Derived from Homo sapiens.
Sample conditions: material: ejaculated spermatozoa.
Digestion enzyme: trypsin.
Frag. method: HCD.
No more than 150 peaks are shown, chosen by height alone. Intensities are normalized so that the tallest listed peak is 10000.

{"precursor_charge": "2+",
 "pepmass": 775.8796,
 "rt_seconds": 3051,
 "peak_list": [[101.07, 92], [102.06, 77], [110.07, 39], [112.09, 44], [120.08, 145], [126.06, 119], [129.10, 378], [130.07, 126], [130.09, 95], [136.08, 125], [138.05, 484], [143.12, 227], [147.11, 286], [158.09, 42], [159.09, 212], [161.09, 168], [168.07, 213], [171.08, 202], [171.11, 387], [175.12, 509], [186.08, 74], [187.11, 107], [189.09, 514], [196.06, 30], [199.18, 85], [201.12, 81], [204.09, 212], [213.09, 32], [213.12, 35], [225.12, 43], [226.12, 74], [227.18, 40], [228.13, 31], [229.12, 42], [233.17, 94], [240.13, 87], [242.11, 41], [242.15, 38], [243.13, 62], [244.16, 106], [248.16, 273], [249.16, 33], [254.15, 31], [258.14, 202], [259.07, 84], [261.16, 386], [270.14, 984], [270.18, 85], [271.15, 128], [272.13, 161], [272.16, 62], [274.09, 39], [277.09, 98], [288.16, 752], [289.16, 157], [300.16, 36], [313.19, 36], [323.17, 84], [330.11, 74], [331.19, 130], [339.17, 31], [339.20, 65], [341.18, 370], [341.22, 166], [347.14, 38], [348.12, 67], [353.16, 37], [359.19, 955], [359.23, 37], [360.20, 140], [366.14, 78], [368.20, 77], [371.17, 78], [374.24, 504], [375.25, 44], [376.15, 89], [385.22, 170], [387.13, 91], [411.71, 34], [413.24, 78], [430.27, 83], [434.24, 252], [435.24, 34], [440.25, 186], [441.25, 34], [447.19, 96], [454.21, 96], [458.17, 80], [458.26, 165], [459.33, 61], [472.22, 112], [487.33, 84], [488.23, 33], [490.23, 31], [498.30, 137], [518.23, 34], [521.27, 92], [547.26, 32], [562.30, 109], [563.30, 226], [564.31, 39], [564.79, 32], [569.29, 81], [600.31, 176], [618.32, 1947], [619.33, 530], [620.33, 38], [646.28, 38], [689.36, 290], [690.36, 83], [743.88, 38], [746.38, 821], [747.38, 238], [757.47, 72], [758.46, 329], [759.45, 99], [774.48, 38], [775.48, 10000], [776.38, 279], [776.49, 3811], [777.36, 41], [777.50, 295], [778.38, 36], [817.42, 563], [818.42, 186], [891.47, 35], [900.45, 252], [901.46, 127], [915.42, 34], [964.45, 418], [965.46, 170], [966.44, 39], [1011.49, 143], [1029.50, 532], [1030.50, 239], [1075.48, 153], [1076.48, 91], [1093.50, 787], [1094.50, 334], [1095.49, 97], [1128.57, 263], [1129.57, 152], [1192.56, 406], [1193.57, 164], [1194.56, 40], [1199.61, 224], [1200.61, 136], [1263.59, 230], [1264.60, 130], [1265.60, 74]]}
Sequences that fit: {"TSVAVEM[+15.9949]AGAPSWTK": "99%"}
Mods: oxidation on M7
Chemical formula: C67H107N17O23S
Precursor mass error: +0.0 ppm
Intensity explained: 47%
Bond coverage: 13 of 14
Protein's organism: Homo sapiens
Observed mass: 1549.745 Da
Ions assigned: 102.06 Imm-E, 129.10 y1-18, 130.09 y1-17, 143.12 internal VA-28, 147.11 y1, 159.09 Imm-W, 161.09 a2, 171.08 b2-18, 171.11 internal VA, 187.11 internal SV, 189.09 b2, 201.12 internal VE-28, 226.12 internal GAP, 229.12 internal VE, 240.13 internal SVA-18, 248.16 y2, 249.16 y2+i, 258.14 internal SVA, 259.07 internal EM[+15.9949]-18, 270.14 b3-18, 270.18 internal VAV, 271.15 b3-18+i, 277.09 internal EM[+15.9949], 288.16 b3, 289.16 b3+i, 300.16 internal AVE, 330.11 internal EM[+15.9949]A-18, 331.19 a4, 341.18 b4-18, 347.14 internal M[+15.9949]AGA, 348.12 internal EM[+15.9949]A, 353.16 internal PSW-18, 359.19 b4, 360.20 b4+i, 371.17 internal PSW, 376.15 internal VEM[+15.9949], 430.27 a5, 434.24 y3, 435.24 y3+i, 440.25 b5-18, 441.25 b5-18+i, 447.19 internal AVEM[+15.9949], 458.26 b5, 472.22 internal PSWT, 521.27 y4, 569.29 b6-18, 600.31 y5-18, 618.32 y5, 619.33 y5+i, 620.33 y5+2i, 689.36 y6, 690.36 y6+i, 743.88 precursor-64^2, 746.38 y7, 747.38 y7+i, 817.42 y8, 818.42 y8+i, 900.45 y9-64, 901.46 y9-64+i, 915.42 b10-18, 964.45 y9, 965.46 y9+i, 1029.50 y10-64, 1030.50 y10-64+i, 1075.48 y10-18, 1076.48 y10-18+i, 1093.50 y10, 1094.50 y10+i, 1095.49 y10+2i, 1128.57 y11-64, 1129.57 y11-64+i, 1192.56 y11, 1193.57 y11+i, 1199.61 y12-64, 1200.61 y12-64+i, 1263.59 y12, 1264.60 y12+i, 1265.60 y12+2i